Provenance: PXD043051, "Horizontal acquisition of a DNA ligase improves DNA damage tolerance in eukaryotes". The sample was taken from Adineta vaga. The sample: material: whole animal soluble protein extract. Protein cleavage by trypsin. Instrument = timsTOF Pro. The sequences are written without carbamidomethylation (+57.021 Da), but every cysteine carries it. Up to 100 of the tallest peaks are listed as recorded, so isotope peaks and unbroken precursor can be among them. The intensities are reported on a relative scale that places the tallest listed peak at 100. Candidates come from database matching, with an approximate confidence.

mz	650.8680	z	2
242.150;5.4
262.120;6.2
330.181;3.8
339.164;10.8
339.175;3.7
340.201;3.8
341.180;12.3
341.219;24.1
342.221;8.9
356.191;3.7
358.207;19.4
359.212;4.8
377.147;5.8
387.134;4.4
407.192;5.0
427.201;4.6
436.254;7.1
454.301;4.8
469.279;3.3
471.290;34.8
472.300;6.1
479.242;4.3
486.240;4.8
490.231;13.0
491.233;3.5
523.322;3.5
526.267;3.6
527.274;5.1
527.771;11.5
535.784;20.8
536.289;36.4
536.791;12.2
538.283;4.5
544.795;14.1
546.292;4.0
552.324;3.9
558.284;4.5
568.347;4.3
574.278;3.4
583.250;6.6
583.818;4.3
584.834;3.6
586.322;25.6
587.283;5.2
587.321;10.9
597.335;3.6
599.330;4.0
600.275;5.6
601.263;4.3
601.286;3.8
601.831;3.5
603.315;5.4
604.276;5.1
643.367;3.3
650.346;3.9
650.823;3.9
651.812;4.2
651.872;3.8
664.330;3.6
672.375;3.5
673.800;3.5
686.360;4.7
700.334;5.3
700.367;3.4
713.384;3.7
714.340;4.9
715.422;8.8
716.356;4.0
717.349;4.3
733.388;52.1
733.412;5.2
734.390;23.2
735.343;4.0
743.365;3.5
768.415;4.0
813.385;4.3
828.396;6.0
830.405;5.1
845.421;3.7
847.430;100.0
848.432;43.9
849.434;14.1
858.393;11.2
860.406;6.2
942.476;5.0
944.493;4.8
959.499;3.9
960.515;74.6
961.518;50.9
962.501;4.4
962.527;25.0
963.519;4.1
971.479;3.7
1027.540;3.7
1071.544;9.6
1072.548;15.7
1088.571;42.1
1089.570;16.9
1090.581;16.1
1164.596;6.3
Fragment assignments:
y7	847.430
y8	960.515
y6	733.388
y8 iso1	961.518
y7 iso1	848.432
y9	1088.571
y4	471.290
y5	586.322
y8 iso2	962.527
b3	341.219
y6 iso1	734.390
y9-H2O++	535.784
y3	358.207
y9 iso1	1089.570
y9 iso2	1090.581
y7 iso2	849.434
y9++	544.795
int. LNFD	490.231
y3-NH3	341.180
y5 iso1	587.321
y9-NH3	1071.544
b3 iso1	342.221
b6	715.422
int. NF	262.120
int. NFD	377.147
int. LQ	242.150
y7-NH3	830.405
y3 iso1	359.212
b4	454.301
b5	568.347
y6-NH3	716.356
int. QLN	356.191
int. LNFD iso1	491.233
int. LQLN	469.279
Interpretation: VLQLNFDINPK, probability 99%
PTMs: none
Theoretical neutral mass: 1299.7187 Da
Error: +2.1 ppm
Backbone bonds with an ion: 7 of 10
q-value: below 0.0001
Neutral mass: 1299.721 Da